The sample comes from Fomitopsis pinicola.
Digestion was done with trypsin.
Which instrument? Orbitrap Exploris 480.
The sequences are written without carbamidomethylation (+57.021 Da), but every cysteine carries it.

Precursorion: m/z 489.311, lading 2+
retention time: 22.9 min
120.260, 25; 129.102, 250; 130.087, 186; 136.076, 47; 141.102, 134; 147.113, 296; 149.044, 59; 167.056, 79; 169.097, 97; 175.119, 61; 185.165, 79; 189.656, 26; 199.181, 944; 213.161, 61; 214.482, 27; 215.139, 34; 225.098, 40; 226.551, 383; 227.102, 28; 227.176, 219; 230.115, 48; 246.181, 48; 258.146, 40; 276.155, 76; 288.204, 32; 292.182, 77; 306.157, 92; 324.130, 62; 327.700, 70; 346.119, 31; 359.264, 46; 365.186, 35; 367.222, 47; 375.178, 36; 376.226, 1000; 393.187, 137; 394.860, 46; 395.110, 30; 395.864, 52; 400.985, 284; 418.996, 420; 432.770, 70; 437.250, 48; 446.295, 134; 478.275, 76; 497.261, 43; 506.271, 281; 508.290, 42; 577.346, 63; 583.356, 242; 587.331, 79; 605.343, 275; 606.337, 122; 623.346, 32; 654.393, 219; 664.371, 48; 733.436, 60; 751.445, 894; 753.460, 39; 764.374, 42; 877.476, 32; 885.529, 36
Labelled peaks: y1-H2O at 129.102 | y1-NH3 at 130.087 | internal PA-CO at 141.102 | y1 at 147.113 | internal PA at 169.097 | internal LV-CO at 185.165 | a2 at 199.181 | internal LV at 213.161 | y4-NH3++ at 215.139 | internal HS at 225.098 | b2 at 227.176 | y2 at 246.181 | y5++ at 292.182 | internal PAH at 306.157 | y6++ at 327.700 | y3 at 359.264 | y7-H2O++ at 367.222 | y7++ at 376.226 | internal PAHS at 393.187 | y8++ at 432.770 | internal HSLV at 437.250 | y4 at 446.295 | internal PAHSL at 506.271 | y5 at 583.356 | internal PAHSLV at 605.343 | y6 at 654.393 | y7-H2O at 733.436 | y7 at 751.445
Top hit: ILPAHSLVK
Reliability: confident
Elemental formula: C46H80N12O11; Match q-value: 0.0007; From protein: NAD-binding protein (FOMPIDRAFT_160885, S8DT83); Precursor neutral mass: 976.607 Da; Order not fixed by the main ion series: none